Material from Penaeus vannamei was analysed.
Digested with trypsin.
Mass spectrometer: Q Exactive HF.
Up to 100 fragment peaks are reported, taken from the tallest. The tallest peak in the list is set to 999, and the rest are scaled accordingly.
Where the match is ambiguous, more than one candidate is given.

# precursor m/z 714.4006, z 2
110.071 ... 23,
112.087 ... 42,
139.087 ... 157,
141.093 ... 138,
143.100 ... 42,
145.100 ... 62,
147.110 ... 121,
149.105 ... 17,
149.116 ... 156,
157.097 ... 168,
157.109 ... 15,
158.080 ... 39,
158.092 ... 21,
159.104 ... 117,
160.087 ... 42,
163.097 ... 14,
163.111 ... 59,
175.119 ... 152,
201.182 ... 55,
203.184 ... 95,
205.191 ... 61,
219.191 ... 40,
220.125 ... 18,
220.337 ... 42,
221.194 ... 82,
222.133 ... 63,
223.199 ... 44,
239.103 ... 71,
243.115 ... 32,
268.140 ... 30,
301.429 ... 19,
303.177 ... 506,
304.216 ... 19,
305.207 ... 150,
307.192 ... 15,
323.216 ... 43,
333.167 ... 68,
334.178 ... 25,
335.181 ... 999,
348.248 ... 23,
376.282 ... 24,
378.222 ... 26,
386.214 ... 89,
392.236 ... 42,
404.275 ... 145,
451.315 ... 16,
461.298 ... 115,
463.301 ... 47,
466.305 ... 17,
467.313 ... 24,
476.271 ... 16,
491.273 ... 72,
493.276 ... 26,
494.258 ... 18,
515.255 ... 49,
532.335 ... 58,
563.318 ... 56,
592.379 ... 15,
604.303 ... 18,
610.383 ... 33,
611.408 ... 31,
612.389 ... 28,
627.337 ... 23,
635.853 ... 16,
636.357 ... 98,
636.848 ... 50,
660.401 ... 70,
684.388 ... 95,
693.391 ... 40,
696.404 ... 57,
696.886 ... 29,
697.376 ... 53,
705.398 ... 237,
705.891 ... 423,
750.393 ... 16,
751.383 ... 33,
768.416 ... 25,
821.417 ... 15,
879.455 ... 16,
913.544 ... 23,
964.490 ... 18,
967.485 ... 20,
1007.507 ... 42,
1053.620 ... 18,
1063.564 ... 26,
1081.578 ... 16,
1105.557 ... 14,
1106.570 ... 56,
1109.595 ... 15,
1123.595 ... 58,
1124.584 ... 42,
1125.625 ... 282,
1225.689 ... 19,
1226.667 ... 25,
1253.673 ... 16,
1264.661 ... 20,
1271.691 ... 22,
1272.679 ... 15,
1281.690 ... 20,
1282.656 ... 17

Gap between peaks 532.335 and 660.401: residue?
Gap: 128.066 | Match: glutamine (Q) | Residue mass: 128.059

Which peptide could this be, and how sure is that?
(+304.21)-VQQPRPDGAR
Confidence: 90%

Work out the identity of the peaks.
y3 at 303.177 | parent-17(2+) at 705.891 | b7 at 1125.625 | parent-18(2+) at 705.398 | y1 at 175.119 | b1 at 404.275 | b3 at 660.401 | b2 at 532.335 | b7(2+) at 563.318 | y5 at 515.255 | imm R-17 at 112.087 | y9-17 at 1007.507 | y7-17 at 751.383 | y7 at 768.416 | a1 at 376.282 | b5 at 913.544 | b9(2+) at 627.337 | y1-17 at 158.092 | a9 at 1225.689 | b9 at 1253.673 | y7-18 at 750.393 | y8-17 at 879.455 | y1-18 at 157.109